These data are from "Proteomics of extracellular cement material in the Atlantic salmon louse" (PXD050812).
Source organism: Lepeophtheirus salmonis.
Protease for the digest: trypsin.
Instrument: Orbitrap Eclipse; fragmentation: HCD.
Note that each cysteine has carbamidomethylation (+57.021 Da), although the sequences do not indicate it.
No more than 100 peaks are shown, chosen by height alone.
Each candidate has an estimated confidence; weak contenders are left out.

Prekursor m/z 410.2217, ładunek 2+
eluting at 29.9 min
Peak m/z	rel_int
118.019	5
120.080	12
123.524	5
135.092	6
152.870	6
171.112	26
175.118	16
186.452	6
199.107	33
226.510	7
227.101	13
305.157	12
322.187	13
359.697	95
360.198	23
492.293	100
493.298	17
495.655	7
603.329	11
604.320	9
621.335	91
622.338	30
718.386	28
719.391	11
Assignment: TPEGIFR 99%
PTMs: none
Elemental formula: C37H58N10O11
Mass error: +0.2 ppm
Source protein: Alpha-mannosidase (A0A0K2UF80)
Protein's organism: Lepeophtheirus salmonis
Precursor neutral mass: 818.429 Da
Peak annotations: imm. F 120.080 | a2 171.112 | y1 175.118 | b2 199.107 | int. PE 227.101 | y2-NH3 305.157 | y2 322.187 | y6²⁺ 359.697 | y6²⁺ isotope 360.198 | y4 492.293 | y4 isotope 493.298 | y5-H2O 603.329 | y5 621.335 | y5 isotope 622.338 | y6 718.386 | y6 isotope 719.391